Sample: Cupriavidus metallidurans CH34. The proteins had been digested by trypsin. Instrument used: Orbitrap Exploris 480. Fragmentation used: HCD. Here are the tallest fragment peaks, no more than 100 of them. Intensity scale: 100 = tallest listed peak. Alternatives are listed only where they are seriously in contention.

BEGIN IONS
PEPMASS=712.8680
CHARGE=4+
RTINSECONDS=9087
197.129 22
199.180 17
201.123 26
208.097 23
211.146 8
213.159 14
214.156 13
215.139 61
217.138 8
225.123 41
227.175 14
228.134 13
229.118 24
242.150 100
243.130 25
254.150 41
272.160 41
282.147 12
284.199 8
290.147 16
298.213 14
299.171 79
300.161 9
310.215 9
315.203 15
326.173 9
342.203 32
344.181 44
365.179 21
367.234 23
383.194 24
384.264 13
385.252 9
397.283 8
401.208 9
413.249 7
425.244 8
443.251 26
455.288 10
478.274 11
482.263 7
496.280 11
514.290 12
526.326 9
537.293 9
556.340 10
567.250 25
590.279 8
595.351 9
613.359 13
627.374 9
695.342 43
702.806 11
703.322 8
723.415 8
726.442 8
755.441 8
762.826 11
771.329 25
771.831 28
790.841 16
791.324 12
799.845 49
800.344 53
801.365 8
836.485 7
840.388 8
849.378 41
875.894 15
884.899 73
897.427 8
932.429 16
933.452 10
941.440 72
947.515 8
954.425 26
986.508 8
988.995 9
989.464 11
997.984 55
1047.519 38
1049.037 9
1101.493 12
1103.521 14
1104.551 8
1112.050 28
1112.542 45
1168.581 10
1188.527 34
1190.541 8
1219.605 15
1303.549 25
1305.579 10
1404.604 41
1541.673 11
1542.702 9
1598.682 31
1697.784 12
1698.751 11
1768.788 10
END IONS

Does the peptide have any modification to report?
None.

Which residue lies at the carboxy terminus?
Arginine, i.e. R.

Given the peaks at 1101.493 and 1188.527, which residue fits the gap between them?
They sit 87.034 apart, and that matches serine (S) (residue mass 87.032).

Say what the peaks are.
290.147 -> y2; 567.250 -> y4; 695.342 -> y5; 954.425 -> y8; 1101.493 -> y9; 1188.527 -> y10; 1303.549 -> y11; 1404.604 -> y12; 702.806 -> y12^2; 1541.673 -> y13; 771.329 -> y13^2; 1598.682 -> y14; 799.845 -> y14^2; 849.378 -> y15^2; 1768.788 -> y16; 884.899 -> y16^2; 941.440 -> y17^2; 997.984 -> y18^2; 1047.519 -> y19^2; 1112.050 -> y20^2; 1168.581 -> y21^2; 242.150 -> b2; 299.171 -> b3; 755.441 -> b7; 762.826 -> y13-NH3^2; 790.841 -> y14-H2O^2; 791.324 -> y14-NH3^2; 875.894 -> y16-H2O^2; 932.429 -> y17-H2O^2; 989.464 -> y18-NH3^2; 1103.521 -> y20-NH3^2; 225.123 -> b2-NH3; 282.147 -> b3-NH3; 496.280 -> b5-NH3; 836.485 -> b8-H2O; 214.156 -> a2; 197.129 -> int IT-H2O; 199.180 -> int II-CO; 201.123 -> int EV-CO; 213.159 -> int VI; 215.139 -> int IT; 227.175 -> int II; 228.134 -> int AVG; 229.118 -> int EV; 254.150 -> int GIT-H2O; 272.160 -> int GIT; 284.199 -> int IAV; 298.213 -> int IIA; 326.173 -> int TLE-H2O; 342.203 -> int LEV; 344.181 -> int TLE; 397.283 -> int VIIA; 443.251 -> int TLEV; 455.288 -> int LEVI; 771.831 -> y13^2 isotope; 800.344 -> y14^2 isotope; 1112.542 -> y20^2 isotope

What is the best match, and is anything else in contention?
LQGITLEVIIAVGHTDSFGSDKYNDR, 99%

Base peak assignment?
The annotation at m/z 242.150 is b2, which stands for the first 2 residues (LQ), charge 1+.